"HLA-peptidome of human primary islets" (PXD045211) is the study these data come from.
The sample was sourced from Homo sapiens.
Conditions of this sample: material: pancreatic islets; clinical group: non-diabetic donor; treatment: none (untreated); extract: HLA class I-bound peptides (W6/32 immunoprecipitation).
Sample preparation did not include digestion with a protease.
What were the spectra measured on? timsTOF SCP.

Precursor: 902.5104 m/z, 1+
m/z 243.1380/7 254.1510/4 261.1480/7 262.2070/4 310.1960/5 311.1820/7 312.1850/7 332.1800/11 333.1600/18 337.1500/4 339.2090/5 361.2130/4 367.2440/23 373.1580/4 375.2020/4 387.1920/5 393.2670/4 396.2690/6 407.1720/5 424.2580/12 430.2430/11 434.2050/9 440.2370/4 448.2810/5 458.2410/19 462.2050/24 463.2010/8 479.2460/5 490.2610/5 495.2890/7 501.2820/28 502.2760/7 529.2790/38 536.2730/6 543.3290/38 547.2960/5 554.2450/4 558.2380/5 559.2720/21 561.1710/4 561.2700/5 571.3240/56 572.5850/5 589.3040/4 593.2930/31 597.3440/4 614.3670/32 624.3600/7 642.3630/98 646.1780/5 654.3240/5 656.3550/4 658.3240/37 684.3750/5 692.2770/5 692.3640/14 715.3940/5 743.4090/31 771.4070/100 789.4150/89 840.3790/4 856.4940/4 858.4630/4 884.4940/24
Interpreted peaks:
ion	m/z
y2-H2O	243.1380
internal PVG	254.1510
y2	261.1480
y3	332.1800
internal GGFA	333.1600
b5	424.2580
internal PVGGF	458.2410
y4	479.2460
internal PVGGFA	529.2790
y5	536.2730
a6	543.3290
b6	571.3240
y6	593.2930
a7	614.3670
b7-H2O	624.3600
b7	642.3630
y7	692.3640
a8	743.4090
b8	771.4070
y8	789.4150
p-H2O	884.4940
First choice: LPVGGFAEL (confidence 0.99)
Calculated mass: 901.4909 Da; Mass error: +13.5 ppm; Explained intensity: 66%; Cleavages seen: 8 of 8; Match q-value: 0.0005; Protein: NEDD4-like E3 ubiquitin-protein ligase WWP2 (WWP2, O00308); Position in protein: 804-812